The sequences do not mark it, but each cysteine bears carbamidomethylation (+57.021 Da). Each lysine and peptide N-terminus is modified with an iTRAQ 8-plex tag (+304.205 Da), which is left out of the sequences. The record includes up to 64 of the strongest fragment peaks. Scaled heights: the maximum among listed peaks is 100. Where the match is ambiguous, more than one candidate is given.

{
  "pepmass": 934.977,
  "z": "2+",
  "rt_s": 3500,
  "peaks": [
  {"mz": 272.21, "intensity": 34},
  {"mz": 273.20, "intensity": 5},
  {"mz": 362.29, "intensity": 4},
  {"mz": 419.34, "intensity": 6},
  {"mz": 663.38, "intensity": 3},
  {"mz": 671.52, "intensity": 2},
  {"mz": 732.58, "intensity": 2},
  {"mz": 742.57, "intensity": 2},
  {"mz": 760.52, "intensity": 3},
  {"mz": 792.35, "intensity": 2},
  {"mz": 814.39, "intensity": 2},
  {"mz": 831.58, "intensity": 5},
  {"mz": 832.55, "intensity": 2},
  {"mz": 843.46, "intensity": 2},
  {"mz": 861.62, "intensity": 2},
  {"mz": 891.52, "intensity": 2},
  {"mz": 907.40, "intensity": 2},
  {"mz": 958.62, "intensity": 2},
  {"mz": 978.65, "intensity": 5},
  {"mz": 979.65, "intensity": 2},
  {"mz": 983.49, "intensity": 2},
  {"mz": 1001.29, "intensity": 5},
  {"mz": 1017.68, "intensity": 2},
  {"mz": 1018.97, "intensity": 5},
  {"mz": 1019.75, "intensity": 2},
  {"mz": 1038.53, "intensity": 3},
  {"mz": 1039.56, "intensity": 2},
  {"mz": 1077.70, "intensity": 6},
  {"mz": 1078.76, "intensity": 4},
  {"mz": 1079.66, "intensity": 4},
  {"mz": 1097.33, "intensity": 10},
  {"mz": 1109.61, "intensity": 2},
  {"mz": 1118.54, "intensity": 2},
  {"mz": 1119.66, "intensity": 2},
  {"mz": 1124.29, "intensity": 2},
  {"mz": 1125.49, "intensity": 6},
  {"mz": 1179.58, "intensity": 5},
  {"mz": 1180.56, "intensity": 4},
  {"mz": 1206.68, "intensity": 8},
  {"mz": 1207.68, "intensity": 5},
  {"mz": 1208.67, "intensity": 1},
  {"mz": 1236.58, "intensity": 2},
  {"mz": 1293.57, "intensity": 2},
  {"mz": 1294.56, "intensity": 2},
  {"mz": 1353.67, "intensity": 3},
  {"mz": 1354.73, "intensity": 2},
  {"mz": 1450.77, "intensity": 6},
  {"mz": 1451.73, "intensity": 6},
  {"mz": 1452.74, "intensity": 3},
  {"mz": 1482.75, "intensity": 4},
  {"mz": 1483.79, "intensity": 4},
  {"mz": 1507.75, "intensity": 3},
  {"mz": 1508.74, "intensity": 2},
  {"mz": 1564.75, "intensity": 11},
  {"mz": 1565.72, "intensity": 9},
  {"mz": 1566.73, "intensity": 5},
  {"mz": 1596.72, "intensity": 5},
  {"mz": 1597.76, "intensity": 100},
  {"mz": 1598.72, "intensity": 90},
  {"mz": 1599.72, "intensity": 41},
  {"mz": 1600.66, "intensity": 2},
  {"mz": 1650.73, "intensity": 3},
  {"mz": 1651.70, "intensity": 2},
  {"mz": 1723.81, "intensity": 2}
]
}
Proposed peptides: {"GGPPFAFVEFEDPR": "almost certain, 99%"}
Monoisotopic mass: 1867.9412 Da
Share of listed intensity explained: 66%
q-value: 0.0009
Neutral mass: 1867.939 Da
Order taken from the database: P4-F5, F10-E11, P13-R14
Annotated peaks:
- 272.21: y2 +PR
- 663.38: y5 +FED
- 792.35: y6 +E
- 1038.53: y8 +FV
- 1353.67: y11 +PFA
- 1450.77: y12 +P
- 1507.75: y13 +G
- 362.29: b1 +G
- 419.34: b2 +G
- 760.52: b5 +PPF
- 831.58: b6 +A
- 978.65: b7 +F
- 1077.70: b8 +V
- 1206.68: b9 +E
- 1482.75: b11 +FE
- 1597.76: b12 +D
- 832.55: b6 M+1
- 979.65: b7 M+1
- 1039.56: y8 M+1
- 1078.76: b8 M+1
- 1207.68: b9 M+1
- 1354.73: y11 M+1
- 1451.73: y12 M+1
- 1483.79: b11 M+1
- 1508.74: y13 M+1
- 1598.72: b12 M+1

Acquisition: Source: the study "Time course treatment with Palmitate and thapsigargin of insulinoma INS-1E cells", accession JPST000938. organism=Rattus rattus. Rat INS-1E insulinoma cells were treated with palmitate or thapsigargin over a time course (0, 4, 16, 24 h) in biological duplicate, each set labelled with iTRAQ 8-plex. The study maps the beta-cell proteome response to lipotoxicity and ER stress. Sample details: material: INS-1E insulinoma cells; strain: INS-1E. Proteins were proteolysed with trypsin. Fragmentation was carried out by CID, with LTQ Orbitrap Velos as the instrument. The fragment scans are low resolution (about ±0.5 m/z).